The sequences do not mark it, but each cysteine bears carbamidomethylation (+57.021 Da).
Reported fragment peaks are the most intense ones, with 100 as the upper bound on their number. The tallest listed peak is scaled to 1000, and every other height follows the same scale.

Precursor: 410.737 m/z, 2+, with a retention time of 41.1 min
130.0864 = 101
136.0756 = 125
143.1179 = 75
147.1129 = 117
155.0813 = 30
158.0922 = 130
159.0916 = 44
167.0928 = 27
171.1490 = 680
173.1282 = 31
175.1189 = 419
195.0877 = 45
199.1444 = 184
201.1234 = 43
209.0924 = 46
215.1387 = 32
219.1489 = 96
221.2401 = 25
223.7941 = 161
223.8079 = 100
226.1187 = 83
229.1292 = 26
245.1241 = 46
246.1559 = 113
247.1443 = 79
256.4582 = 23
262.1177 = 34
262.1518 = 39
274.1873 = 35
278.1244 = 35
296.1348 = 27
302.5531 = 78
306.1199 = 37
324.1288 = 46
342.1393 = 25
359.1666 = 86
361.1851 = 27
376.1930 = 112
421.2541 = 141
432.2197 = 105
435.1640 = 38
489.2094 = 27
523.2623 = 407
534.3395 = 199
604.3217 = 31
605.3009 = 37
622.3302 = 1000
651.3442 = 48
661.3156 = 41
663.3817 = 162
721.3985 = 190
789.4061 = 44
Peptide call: VVVFNSR
Certainty: 99%
Next best: none close
Modified residues: none; Formula: C37H61N11O10; Calculated mass: 819.4603 Da; Protein match: AB hydrolase-1 domain-containing protein (KK1_021737, A0A151TM64); Protein's organism: Cajanus cajan; Precursor neutral mass: 819.459 Da; Order not fixed by the main ion series: none
Annotation:
| m/z | ion |
|---|---|
| 622.3302 | y5 |
| 171.1490 | a2 |
| 175.1189 | y1 |
| 523.2623 | y4 |
| 721.3985 | y6 |
| 199.1444 | b2 |
| 158.0922 | y1-NH3 |
| 376.1930 | y3 |
| 219.1489 | internal VF-CO |
| 359.1666 | y3-NH3 |
| 247.1443 | internal VF |
| 245.1241 | y2-NH3 |
| 262.1518 | y2 |
| 605.3009 | y5-NH3 |
| 262.1177 | internal FN |
| 604.3217 | y5-H2O |
| 361.1851 | internal VFN |

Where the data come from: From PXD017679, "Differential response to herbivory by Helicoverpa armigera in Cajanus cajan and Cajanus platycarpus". Species of origin: Cajanus cajan. The sample: material: leaf. The sample was digested using trypsin. Acquired on Q Exactive HF.